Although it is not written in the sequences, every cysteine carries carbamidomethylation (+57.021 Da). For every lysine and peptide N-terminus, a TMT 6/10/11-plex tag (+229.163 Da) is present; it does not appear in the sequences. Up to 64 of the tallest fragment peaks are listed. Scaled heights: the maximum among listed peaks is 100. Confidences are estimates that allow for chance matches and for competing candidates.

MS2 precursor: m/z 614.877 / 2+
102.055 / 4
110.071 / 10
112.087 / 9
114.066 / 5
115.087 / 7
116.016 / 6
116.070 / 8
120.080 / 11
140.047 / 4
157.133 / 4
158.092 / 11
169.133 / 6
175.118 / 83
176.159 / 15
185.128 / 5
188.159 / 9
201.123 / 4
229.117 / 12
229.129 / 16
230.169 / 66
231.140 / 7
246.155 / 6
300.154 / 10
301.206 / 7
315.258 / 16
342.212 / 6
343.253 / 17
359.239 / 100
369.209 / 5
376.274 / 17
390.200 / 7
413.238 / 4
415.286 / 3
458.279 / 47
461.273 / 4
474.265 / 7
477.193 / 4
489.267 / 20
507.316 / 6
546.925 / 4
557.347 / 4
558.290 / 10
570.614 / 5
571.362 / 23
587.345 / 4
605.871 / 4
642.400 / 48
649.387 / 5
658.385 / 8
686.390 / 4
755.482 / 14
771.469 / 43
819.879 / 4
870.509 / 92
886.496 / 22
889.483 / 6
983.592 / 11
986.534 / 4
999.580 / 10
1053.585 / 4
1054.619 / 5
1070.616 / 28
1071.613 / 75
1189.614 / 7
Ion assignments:
y1 +R	175.118
y2 +A	246.155
y3 +L	359.239
y4 +D	474.265
y5 +I	587.345
y6 +A	658.385
y7 +L	771.469
y8 +D	886.496
b1 +L	343.253
b2 +D	458.279
b3 +L	571.362
b4 +A	642.400
b5 +I	755.482
b6 +D	870.509
b7 +L	983.592
y1-NH3	158.092
y2-NH3	229.129
y3-NH3	342.212
a1	315.258
parent-H2O^2	605.871
LA-CO internal	157.133
LA internal	185.128
DL-CO internal	201.123
DL internal	229.117
DLA internal	300.154
DLAI internal	413.238
imm. R-NH3	112.087
tag ion	230.169
Sequence: LDLAIDLAR
Certainty: high
Competing matches: n/a
Modifications: only the fixed ones
Molecular formula: C52[13C]4H98N13[15N]O16
Explained intensity: 67%
Bond coverage: 8 of 8
Observed mass: 1227.739 Da
Order taken from the database: none

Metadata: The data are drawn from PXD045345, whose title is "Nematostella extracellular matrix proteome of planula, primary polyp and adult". Organism: Nematostella vectensis. The sample: material: decellularized mesoglea (extracellular matrix). Peptides were generated by digestion with trypsin. Measurements were performed with Q Exactive as the instrument.